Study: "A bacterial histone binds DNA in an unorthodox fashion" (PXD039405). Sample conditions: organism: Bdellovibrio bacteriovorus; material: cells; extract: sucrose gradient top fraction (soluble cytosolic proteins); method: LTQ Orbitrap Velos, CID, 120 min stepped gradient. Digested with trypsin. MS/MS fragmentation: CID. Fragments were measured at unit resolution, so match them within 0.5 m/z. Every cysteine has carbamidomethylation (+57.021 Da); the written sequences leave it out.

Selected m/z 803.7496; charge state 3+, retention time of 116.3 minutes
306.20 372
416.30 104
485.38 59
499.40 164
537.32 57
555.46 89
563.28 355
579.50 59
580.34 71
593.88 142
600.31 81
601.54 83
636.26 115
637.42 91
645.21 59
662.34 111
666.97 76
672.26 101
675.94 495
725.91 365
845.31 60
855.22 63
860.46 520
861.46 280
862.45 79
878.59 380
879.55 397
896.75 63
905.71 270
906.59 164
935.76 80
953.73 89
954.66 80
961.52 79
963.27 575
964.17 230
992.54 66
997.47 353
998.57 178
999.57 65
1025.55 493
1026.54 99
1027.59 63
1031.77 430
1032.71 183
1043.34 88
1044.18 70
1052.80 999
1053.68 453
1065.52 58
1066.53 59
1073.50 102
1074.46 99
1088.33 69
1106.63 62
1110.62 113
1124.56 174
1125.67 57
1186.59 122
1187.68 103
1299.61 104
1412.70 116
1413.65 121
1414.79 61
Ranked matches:
  SFIHDTESGVLILHGPTALDMR: high, 99%
Modified residues: none | Elemental formula: C106H169N29O33S | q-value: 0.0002 | From protein: PLD phosphodiesterase domain-containing protein (Bd1257, Q6MNJ6) | Position in protein: 675-696 | Taxon: Bdellovibrio bacteriovorus | Precursor neutral mass: 2408.227 Da
Fragment matches: 306.20 y2; 860.46 y8; 997.47 y9; 499.40 y9++; 1110.62 y10; 855.22 y16++; 905.71 y17++; 963.27 y18++; 1031.77 y19++; 1088.33 y20++; 725.91 y20+++; 485.38 b4; 600.31 b5; 1073.50 b10; 537.32 b10++; 1186.59 b11; 593.88 b11++; 1299.61 b12; 1412.70 b13; 1052.80 b20++; 861.46 y8 13C; 998.57 y9 13C; 1187.68 b11 13C; 1413.65 b13 13C